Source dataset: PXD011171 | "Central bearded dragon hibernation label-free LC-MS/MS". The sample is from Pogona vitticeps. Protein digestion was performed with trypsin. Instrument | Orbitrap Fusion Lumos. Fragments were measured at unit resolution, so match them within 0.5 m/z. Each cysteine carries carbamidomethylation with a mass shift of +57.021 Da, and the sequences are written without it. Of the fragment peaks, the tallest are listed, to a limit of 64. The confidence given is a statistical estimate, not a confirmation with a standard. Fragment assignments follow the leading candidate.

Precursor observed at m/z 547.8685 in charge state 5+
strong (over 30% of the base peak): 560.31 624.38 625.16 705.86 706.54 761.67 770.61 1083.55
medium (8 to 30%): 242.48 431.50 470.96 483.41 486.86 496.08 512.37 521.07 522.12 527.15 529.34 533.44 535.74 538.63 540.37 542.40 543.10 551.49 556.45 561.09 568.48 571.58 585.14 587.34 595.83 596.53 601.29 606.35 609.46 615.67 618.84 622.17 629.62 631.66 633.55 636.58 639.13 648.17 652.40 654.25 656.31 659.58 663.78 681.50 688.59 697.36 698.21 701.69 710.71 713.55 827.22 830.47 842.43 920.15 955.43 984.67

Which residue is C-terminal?
That is lysine (K).

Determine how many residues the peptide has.
Length: 25 residues.

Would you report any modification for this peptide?
No modifications to list.

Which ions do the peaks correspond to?
770.61 is y13++, 624.38 is y11++, 705.86 is y12++, 560.31 is y9++, 1083.55 is b11+, 827.22 is y14++, 920.15 is y16++, 542.40 is b11++, 568.48 is b6+, 984.67 is y17++

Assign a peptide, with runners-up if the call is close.
LKPSAAAEEGEIEYGAEEGESRREK [very strong, 99%]

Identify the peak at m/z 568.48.
m/z 568.48 corresponds to b6+, i.e. the first 6 residues (LKPSAA), charge 1+.

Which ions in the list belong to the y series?
y9, y11, y12, y13, y14, y16 and y17.

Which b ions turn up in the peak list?
b6 and b11.